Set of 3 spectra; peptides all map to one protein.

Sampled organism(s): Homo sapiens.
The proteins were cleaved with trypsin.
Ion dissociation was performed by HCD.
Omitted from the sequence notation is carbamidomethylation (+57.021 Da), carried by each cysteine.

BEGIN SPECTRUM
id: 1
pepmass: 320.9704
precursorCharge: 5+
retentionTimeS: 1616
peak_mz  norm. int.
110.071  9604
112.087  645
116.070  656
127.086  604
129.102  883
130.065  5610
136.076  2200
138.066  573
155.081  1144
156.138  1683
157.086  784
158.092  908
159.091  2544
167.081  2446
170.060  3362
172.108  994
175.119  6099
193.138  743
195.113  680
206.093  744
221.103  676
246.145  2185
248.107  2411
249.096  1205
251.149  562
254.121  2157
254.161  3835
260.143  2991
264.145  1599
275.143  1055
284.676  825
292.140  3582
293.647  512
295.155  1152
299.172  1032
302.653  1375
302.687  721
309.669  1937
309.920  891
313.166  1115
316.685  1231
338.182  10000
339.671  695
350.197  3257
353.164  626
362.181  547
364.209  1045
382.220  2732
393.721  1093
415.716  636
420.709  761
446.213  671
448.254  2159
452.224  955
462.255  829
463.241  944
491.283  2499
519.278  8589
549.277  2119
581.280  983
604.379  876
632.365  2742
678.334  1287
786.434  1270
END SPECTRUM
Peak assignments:
H immonium	110.071
R-NH3 immonium	112.087
internal PG-CO	127.086
Y immonium	136.076
internal PG	155.081
y1-NH3	158.092
W immonium	159.091
y1	175.119
internal HL	251.149
y3-NH3++	254.121
b2	254.161
b4++	260.143
internal PGH	292.140
b5++	316.685
y2	338.182
y5++	339.671
b3-H2O	364.209
b3	382.220
b7++	393.721
internal PGHPG	446.213
b8++	462.255
a4	491.283
b4	519.278
y4	581.280
b5	632.365
y5	678.334
b7	786.434
Candidate sequences:
1. RPQHLPGHPGWYR, 99%

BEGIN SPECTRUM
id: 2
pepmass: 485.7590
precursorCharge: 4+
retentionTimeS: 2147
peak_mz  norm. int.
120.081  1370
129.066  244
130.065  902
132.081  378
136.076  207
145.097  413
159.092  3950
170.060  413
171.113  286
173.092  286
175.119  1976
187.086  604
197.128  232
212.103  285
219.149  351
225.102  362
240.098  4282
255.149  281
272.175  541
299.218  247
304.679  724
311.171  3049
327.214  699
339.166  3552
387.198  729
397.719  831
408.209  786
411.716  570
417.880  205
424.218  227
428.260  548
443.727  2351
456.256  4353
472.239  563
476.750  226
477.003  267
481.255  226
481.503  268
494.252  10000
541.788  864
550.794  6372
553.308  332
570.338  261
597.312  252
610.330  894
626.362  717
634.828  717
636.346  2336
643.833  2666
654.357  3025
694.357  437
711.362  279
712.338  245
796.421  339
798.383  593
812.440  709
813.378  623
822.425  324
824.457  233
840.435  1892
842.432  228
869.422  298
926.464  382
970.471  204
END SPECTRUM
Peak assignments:
internal TA-CO	145.097
W immonium	159.092
internal AV	171.113
internal TA	173.092
y1	175.119
a3	299.218
b3	327.214
y3	387.198
y7++	408.209
b7-H2O++	411.716
a4	428.260
y8++	443.727
b4	456.256
precursor-H2O++++	481.255
precursor-NH3++++	481.503
y9++	494.252
y10-H2O++	541.788
y10++	550.794
b5	553.308
y5-NH3	597.312
a6	626.362
y11-H2O++	634.828
b6-H2O	636.346
y11++	643.833
b6	654.357
y12++	694.357
y7-NH3	798.383
a7	812.440
b7-H2O	822.425
b7	840.435
y8-NH3	869.422
y9-NH3	970.471
Candidate sequences:
1. RAVEPTWLTASNARPDR, 99%

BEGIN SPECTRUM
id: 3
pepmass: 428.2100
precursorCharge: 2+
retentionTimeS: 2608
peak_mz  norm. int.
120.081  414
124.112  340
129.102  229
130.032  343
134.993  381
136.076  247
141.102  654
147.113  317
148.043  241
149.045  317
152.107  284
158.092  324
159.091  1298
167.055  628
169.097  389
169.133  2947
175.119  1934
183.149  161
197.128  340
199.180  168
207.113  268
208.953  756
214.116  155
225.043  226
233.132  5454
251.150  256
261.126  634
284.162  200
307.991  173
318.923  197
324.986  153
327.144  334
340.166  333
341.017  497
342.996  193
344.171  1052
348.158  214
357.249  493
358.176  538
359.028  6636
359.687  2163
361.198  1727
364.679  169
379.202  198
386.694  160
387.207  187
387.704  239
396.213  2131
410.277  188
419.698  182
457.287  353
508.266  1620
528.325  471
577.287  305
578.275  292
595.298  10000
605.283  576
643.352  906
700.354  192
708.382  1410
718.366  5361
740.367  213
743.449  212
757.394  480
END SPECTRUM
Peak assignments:
F immonium	120.081
y1-NH3	158.092
W immonium	159.091
y1	175.119
b2-CH4SO	197.128
a2	233.132
b2	261.126
b3-CH4SO	284.162
y2-NH3	344.171
b3	348.158
y2	361.198
precursor-CH4SO++	396.213
precursor-NH3++	419.698
y3	508.266
y4-H2O	577.287
y4-NH3	578.275
y4	595.298
y5	708.382
Candidate sequences:
1. M[Oxidation]ISFWR, 90%

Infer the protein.
DNA polymerase subunit gamma-1 (POLG, P54098).

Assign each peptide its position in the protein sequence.
RPQHLPGHPGWYR (562-574), MISFWR (797-802), RAVEPTWLTASNARPDR (853-869).

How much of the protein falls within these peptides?
36/1239 residues (3%).